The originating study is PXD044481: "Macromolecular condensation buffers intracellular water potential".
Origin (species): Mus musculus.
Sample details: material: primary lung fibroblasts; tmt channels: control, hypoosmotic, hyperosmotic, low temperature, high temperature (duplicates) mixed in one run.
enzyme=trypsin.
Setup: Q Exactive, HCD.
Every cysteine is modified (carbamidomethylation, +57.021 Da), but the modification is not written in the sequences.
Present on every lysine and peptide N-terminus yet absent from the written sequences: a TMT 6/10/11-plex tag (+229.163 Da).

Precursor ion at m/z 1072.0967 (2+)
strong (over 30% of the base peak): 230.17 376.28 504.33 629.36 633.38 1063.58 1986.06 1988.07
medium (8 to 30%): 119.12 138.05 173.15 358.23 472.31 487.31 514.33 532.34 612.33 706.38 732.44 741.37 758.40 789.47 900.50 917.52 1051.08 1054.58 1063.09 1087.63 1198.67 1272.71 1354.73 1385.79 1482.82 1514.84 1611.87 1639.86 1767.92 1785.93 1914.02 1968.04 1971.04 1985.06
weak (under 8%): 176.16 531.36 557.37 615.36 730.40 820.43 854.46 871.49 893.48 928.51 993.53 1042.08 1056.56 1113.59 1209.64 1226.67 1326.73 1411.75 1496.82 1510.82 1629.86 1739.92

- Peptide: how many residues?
  15 residues long.

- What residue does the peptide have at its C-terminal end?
  Lysine, K.

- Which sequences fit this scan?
  * QRDELGQGLQGVEQK (prob. 0.99)

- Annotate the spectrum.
  230.17: intact tag, 1063.58: parent-NH3++, 376.28: y1, 504.33: y2, 629.36: b3, 633.38: y3, 1639.86: b13, 789.47: y5, 1063.09: parent-H2O++, 758.40: b4, 1482.82: a12, 1087.63: y8, 1514.84: y12, 612.33: b3-NH3, 1198.67: y9-NH3, 1611.87: y13-H2O, 1272.71: y10, 917.52: y6, 1354.73: b10, 514.33: b2, 358.23: b1, 1767.92: b14, 706.38: b11++, 487.31: y2-NH3, 900.50: y6-NH3, 741.37: b4-NH3, 1385.79: y11, 732.44: y4, 928.51: b6, 1510.82: b12, 820.43: b13++, 1226.67: b9, 730.40: a4, 1739.92: a14, 893.48: y14++, 854.46: b5-NH3, 1326.73: a10, 1056.56: b7, 1113.59: b8, 871.49: b5, 1411.75: b11, 1496.82: y12-H2O, 1209.64: b9-NH3, 1629.86: y13, 615.36: y3-H2O

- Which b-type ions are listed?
  b1, b2, b3, b4, b5, b6, b7, b8, b9, b10, b11, b12, b13 and b14.